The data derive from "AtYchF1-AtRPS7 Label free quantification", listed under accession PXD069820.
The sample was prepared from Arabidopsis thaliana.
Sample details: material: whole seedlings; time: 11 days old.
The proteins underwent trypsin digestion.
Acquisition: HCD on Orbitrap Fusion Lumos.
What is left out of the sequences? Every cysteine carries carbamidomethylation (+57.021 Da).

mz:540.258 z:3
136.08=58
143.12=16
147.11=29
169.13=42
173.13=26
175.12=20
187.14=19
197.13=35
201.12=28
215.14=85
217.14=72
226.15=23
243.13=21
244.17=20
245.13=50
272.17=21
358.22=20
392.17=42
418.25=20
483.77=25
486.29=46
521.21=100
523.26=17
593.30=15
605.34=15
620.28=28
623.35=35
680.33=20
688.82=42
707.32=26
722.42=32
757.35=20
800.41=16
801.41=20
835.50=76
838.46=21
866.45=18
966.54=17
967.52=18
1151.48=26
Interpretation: ELPKWEESVEGCR
ID confidence: 99%
Modified residues: only the fixed ones
Molecular formula: C69H107N19O24S
Share of listed intensity explained: 32%
Cleavages seen: 7 of 12
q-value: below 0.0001
Precursor neutral mass: 1617.752 Da
Annotation: 175.12 -> y1, 392.17 -> y3, 521.21 -> y4, 620.28 -> y5, 707.32 -> y6, 1151.48 -> y9, 688.82 -> y11^2, 243.13 -> b2, 215.14 -> a2, 757.35 -> int. PKWEES